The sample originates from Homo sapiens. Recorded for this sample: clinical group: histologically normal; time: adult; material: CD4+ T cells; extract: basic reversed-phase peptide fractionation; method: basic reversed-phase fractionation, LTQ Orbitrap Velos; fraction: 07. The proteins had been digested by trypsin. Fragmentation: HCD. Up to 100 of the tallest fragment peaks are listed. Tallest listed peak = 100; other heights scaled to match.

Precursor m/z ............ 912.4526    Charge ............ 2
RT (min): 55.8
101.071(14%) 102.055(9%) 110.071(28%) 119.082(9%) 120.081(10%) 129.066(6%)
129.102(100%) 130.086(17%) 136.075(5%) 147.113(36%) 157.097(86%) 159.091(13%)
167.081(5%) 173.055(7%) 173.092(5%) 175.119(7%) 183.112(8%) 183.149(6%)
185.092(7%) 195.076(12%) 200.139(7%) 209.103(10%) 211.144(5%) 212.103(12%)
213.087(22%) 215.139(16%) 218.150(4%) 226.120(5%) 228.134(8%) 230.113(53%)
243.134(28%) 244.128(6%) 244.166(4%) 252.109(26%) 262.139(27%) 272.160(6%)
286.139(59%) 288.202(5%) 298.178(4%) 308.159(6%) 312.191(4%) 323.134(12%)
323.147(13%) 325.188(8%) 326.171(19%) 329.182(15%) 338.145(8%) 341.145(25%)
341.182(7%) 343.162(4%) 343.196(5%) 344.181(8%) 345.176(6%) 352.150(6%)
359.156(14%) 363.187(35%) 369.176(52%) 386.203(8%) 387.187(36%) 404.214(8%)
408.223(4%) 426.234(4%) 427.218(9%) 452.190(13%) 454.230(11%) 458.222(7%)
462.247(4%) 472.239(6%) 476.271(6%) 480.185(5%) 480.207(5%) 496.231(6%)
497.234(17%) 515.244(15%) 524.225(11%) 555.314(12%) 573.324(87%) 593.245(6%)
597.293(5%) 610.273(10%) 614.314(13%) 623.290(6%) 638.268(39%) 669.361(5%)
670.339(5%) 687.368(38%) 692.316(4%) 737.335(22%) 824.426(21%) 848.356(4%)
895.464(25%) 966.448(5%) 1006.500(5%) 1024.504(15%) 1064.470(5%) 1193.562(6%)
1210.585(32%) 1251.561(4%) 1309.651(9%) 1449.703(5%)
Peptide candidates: {"[+43.0058]-LETQVWEAHNPLTDK": "secure, 99%"}
Formula: C80H122N22O27
Calculated mass: 1822.8850 Da
Error: +3.1 ppm
Taxon: Homo sapiens
Observed mass: 1822.891 Da
Fragment assignments: 101.07 immonium Q | 102.06 immonium E | 110.07 immonium H | 129.10 a1 | 130.09 y1-NH3 | 147.11 y1 | 157.10 b1 | 159.09 immonium W | 183.15 int PL-CO | 200.14 int QV-CO | 209.10 int AH | 211.14 int PL | 212.10 int NP | 215.14 int LT | 228.13 int QV | 230.11 int TQ | 244.13 y2-H2O | 252.11 int HN | 262.14 y2 | 286.14 b2 | 312.19 int PLT | 323.15 int AHN | 325.19 int NPL | 329.18 int TQV | 338.15 int EAH | 341.15 int ETQ-H2O | 345.18 y3-H2O | 359.16 int ETQ | 363.19 y3 | 369.18 b3-H2O | 387.19 b3 | 426.23 int NPLT | 427.22 int PLTD | 452.19 int EAHN | 458.22 int ETQV | 462.25 int HNPL | 476.27 y4 | 497.23 b4-H2O | 515.24 b4 | 524.23 int WEAH | 555.31 y5-H2O | 573.32 y5 | 597.29 b5-NH3 | 614.31 b5 | 669.36 y6-H2O | 670.34 y6-NH3 | 687.37 y6 | 824.43 y7 | 895.46 y8 | 1006.50 y9-H2O | 1024.50 y9 | 1193.56 y10-NH3 | 1210.59 y10 | 1309.65 y11